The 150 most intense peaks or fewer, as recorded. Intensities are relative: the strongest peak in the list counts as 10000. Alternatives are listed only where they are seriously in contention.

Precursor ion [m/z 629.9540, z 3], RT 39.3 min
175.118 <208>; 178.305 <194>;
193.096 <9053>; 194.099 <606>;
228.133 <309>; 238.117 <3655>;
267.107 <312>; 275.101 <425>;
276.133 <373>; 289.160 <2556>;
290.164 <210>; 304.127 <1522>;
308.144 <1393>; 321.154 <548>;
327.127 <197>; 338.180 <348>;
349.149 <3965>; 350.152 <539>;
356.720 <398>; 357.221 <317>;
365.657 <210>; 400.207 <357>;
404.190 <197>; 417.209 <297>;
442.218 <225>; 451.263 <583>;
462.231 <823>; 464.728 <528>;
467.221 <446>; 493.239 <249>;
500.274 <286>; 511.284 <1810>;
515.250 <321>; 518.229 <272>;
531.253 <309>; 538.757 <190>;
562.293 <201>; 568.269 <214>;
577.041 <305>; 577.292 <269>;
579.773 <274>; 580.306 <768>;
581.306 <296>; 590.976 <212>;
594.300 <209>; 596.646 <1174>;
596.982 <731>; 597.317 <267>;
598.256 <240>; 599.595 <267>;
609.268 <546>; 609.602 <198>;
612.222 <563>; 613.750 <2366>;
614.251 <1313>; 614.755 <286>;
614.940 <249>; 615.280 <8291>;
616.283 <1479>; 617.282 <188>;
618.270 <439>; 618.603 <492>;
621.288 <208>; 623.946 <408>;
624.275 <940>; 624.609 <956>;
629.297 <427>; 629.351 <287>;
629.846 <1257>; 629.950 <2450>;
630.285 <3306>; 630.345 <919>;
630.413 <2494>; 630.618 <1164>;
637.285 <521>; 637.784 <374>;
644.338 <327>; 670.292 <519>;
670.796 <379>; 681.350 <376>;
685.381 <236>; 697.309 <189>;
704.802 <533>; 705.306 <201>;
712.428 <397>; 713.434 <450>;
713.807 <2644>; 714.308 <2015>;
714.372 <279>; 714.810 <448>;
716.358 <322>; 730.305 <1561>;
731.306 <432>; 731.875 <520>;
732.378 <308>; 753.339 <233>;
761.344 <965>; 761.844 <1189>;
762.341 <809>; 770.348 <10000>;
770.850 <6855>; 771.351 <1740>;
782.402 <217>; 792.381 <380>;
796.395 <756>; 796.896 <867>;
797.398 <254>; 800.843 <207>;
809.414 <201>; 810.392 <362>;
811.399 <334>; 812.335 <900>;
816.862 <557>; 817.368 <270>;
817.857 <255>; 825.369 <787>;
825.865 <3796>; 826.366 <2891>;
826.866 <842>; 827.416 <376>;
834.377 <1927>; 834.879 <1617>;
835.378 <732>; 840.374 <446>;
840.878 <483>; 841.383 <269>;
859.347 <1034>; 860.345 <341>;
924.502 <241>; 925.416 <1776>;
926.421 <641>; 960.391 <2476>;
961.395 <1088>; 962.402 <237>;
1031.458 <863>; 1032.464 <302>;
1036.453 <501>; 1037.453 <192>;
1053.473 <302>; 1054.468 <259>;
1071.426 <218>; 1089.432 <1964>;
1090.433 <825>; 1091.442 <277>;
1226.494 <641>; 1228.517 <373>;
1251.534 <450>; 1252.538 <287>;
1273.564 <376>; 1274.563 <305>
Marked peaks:
175.118: y1 +R
289.160: y2 +N
404.190: y3 +D
518.229: y4 +N
615.280: y5 +P
308.144: y5(2+)
730.305: y6 +D
365.657: y6(2+)
859.347: y7 +E
960.391: y8 +T
1089.432: y9 +E
1226.494: y10 +H
613.750: y10(2+)
670.292: y11(2+) +I
713.807: y12(2+) +S
770.348: y13(2+) +L
834.377: y14(2+) +Q
349.149: b2 +(cam)-YQ
462.231: b3 +L
400.207: b6(2+) +SIH
464.728: b7(2+) +E
515.250: b8(2+) +T
579.773: b9(2+) +E
1273.564: b10 +D
637.285: b10(2+)
598.256: y5-17
1071.426: y9-18
704.802: y12-18(2+)
761.344: y13-18(2+)
761.844: y13-17(2+)
825.369: y14-18(2+)
825.865: y14-17(2+)
531.253: b4-18
644.338: b5-18
193.096: a1
321.154: a2
623.946: precursor-18(3+)
624.275: precursor-17(3+)
629.950: precursor(3+)
267.107: int(HE)
327.127: int(DPN)
338.180: int(SIH)
451.263: int(LSIH)
467.221: int(SIHE)
194.099: a1+i
290.164: y2+i
350.152: b2+i
614.251: y10(2+)+i
614.755: y10(2+)+2i
616.283: y5+i
617.282: y5+2i
624.609: precursor-17(3+)+i
630.285: precursor(3+)+i
630.618: precursor(3+)+2i
637.784: b10(2+)+i
670.796: y11(2+)+i
705.306: y12-18(2+)+i
714.308: y12(2+)+i
714.810: y12(2+)+2i
731.306: y6+i
762.341: y13-17(2+)+i
770.850: y13(2+)+i
771.351: y13(2+)+2i
826.366: y14-17(2+)+i
826.866: y14-17(2+)+2i
834.879: y14(2+)+i
835.378: y14(2+)+2i
860.345: y7+i
961.395: y8+i
962.402: y8+2i
1090.433: y9+i
1091.442: y9+2i
1274.563: b10+i
Likeliest peptide: (cam)-YQLSIHETEDPNDNR
Reliability: 0.85
Not ruled out: something else (0.15)
Mods: carbamidomethylation on the N-terminus
Monoisotopic mass: 1886.8395 Da
Mass error: +0.4 ppm
Matched intensity: 72%
Protein: Sodium/potassium-transporting ATPase subunit alpha-3 (ATP1A3, P13637)
Protein positions: 478-492
Stretches of unproven order: none

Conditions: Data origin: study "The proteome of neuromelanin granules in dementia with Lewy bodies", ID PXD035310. Sample species: Homo sapiens. Exploratory study of the proteome of neuromelanin granules and the surrounding substantia nigra tissue, isolated by laser microdissection from post-mortem brains of dementia with Lewy bodies cases and healthy controls. Global label-free data-dependent proteomics was validated by targeted parallel reaction monitoring. For digestion, trypsin was used. Peptides were fragmented with HCD and the spectra were recorded on Orbitrap Fusion Lumos.